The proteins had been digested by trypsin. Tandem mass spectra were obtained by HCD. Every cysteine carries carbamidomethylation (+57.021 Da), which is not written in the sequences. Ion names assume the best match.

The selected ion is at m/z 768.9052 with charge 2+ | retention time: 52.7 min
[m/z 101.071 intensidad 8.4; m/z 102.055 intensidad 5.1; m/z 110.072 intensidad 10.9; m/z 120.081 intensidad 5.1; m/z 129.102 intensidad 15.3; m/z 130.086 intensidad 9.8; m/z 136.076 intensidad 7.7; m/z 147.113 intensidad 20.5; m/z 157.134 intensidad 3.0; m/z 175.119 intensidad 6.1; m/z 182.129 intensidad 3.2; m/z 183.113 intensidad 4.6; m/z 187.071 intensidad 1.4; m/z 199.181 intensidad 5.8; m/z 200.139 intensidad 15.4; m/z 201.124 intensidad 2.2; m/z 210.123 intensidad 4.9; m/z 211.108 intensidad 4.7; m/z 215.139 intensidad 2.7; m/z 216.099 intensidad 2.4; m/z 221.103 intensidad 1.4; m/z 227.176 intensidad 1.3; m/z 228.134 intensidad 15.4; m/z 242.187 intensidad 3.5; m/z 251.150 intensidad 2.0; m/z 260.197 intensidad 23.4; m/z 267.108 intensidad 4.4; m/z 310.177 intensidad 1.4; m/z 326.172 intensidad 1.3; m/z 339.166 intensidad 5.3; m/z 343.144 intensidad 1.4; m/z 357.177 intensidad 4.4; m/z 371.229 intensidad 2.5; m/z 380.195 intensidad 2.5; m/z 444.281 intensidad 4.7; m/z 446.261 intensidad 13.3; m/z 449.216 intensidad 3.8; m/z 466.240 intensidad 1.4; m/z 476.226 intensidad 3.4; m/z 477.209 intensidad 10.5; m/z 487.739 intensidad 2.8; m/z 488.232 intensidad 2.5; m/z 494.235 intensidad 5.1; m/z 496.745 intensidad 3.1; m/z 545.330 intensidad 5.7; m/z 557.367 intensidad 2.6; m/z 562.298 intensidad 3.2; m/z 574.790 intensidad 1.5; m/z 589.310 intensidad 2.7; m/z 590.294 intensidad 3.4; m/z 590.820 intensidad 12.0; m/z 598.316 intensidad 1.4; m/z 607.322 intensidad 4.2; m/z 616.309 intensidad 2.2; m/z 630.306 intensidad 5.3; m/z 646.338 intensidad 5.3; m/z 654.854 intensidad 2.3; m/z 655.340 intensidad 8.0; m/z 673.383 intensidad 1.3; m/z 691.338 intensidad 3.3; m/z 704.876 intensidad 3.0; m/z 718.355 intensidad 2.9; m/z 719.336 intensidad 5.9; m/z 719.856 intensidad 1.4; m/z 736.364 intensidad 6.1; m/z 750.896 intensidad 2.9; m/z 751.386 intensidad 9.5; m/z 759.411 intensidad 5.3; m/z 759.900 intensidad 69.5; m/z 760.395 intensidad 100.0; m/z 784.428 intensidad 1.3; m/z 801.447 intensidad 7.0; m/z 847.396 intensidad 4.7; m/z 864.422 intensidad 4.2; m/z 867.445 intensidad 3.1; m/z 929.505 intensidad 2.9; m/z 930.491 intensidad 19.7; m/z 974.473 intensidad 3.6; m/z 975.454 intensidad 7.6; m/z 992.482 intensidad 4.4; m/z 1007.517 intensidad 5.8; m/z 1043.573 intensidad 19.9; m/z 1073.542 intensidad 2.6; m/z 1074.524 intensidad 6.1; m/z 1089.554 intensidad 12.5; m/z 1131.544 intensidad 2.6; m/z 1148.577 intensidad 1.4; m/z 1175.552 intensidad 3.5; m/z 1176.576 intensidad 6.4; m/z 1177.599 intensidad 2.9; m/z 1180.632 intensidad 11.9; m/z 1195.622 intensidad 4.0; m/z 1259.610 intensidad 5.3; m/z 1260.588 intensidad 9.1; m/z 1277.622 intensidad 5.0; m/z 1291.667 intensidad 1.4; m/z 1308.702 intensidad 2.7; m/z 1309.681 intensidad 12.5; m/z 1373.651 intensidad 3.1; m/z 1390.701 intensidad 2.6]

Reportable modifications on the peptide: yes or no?
Yes, this peptide has deamidation on Q11.

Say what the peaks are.
a(1)+ 101.071; imm. E 102.055; imm. H 110.072; y(1)-H2O+ 129.102; y(1)-NH3+ 130.086; y(1)+ 147.113; int. GQ(deam) 187.071; a(2)+ 200.139; b(2)-H2O+ 210.123; b(2)-NH3+ 211.108; b(2)+ 228.134; y(2)-H2O+ 242.187; int. HL 251.150; y(2)+ 260.197; int. EH 267.108; b(3)-H2O+ 339.166; b(3)+ 357.177; y(3)-H2O+ 371.229; int. EHL 380.195; y(4)+ 446.261; a(4)+ 466.240; b(4)-H2O+ 476.226; b(4)-NH3+ 477.209; b(8)-H2O++ 487.739; b(8)-NH3++ 488.232; b(4)+ 494.235; b(8)++ 496.745; y(5)+ 545.330; b(10)++ 574.790; b(5)-H2O+ 589.310; b(5)-NH3+ 590.294; y(10)++ 590.820; b(5)+ 607.322; b(11)-H2O++ 630.306; y(11)-H2O++ 646.338; y(11)++ 655.340; y(6)+ 673.383; y(12)++ 704.876; b(6)-H2O+ 718.355; b(6)-NH3+ 719.336; b(6)+ 736.364; parent-H2O++ 759.900; parent-NH3++ 760.395; y(7)-NH3+ 784.428; y(7)+ 801.447; b(7)-NH3+ 847.396; b(7)+ 864.422; y(8)+ 930.491; b(8)-H2O+ 974.473; b(8)-NH3+ 975.454; b(8)+ 992.482; y(9)+ 1043.573; b(9)-H2O+ 1073.542; b(9)-NH3+ 1074.524; b(10)-NH3+ 1131.544; b(10)+ 1148.577; y(10)+ 1180.632; b(11)-H2O+ 1259.610; b(11)-NH3+ 1260.588; b(11)+ 1277.622; y(11)-H2O+ 1291.667; y(11)+ 1309.681; b(12)+ 1390.701

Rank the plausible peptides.
QVEHLEQQVGQ(deam)LK (99%)

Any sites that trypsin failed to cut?
Zero missed sites.

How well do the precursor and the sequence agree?
The theoretical value, m/z 768.9045, yields a relative error of +1.0 ppm.

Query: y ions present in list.
y1, y2, y4, y5, y6, y7, y8, y9, y10, y11 and y12.